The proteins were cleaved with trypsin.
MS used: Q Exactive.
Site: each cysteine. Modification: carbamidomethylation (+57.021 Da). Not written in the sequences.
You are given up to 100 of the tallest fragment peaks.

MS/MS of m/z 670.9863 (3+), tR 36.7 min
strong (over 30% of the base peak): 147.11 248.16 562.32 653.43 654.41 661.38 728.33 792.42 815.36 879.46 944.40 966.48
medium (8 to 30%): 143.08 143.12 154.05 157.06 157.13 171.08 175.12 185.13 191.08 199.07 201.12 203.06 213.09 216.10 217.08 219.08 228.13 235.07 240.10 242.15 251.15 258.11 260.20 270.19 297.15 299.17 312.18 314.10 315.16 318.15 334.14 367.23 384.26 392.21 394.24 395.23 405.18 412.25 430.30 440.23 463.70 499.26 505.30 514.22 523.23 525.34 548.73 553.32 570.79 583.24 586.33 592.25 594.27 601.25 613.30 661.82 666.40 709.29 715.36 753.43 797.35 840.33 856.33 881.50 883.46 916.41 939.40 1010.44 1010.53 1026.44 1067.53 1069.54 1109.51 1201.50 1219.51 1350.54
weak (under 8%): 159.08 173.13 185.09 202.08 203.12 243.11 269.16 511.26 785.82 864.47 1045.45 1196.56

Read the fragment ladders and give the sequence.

Converting the precursor at m/z 670.9863 (3+) to neutral mass gives 2009.937 Da.

y series (read from the C-terminus; start 19.018, water plus a proton):
y1 147.11: +128.09 = K
y2 248.16: +101.05 = T
y? 505.30: +257.14 = a gap that may be E + K, or R + T (this step gives no order)
y? 562.32: +57.02 = G
y? 661.38: +99.06 = V
y? 792.42: +131.04 = M
y? 879.46: +87.04 = S
y? 966.48: +87.02 = S
y? 1067.53: +101.05 = T
The whole peptide (MH+) lies 943.41 above the last y ion, matching unidentified residues

b ions: N-terminus first, starting mass one proton (1.007):
b2 270.19: +269.18 = a gap that may be L/I + R (this step gives no order)
b4 499.26: +229.07 = a gap that may be D + N (this step gives no order)
b5 613.30: +114.04 = N
b6 728.33: +115.03 = D
b7 815.36: +87.03 = S
b8 944.40: +129.04 = E
b9 1045.45: +101.05 = T
b11 1219.51: +174.06 = possibly S + S
b12 1350.54: +131.03 = M

Reading, N- to C-terminus: <gap 269.18><gap 229.07>NDSETSSMVG<gap 257.14>TK (unresolved stretches are given as masses).

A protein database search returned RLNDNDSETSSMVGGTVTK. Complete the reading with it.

269.18 = RL (calculated 269.185)
229.07 = ND (calculated 229.070)
257.14 = GTV (calculated 257.138)
Its calculated mass is 2009.932 Da, and the precursor gives 2009.937.

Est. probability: 0.99
Matched peaks: 147.11 y1, 248.16 y2, 505.30 y5, 562.32 y6, 661.38 y7, 792.42 y8, 879.46 y9, 440.23 y9(2+), 966.48 y10, 1067.53 y11, 270.19 b2, 499.26 b4, 613.30 b5, 728.33 b6, 815.36 b7, 944.40 b8, 1045.45 b9, 523.23 b9(2+), 1219.51 b11, 1350.54 b12, 797.35 b7-H2O, 463.70 b8-H2O(2+), 514.22 b9-H2O(2+), 1201.50 b11-H2O, 601.25 b11-H2O(2+), 916.41 a8, 159.08 int(GT), 173.13 int(TV-CO), 191.08 int(SM-CO), 199.07 int(SE-H2O), 201.12 int(TV), 203.06 int(DS), 216.10 int(GGT), 217.08 int(SE), 219.08 int(SM), 228.13 int(LN), 315.16 int(VGGT), 318.15 int(SMV), 405.18 int(SSMV)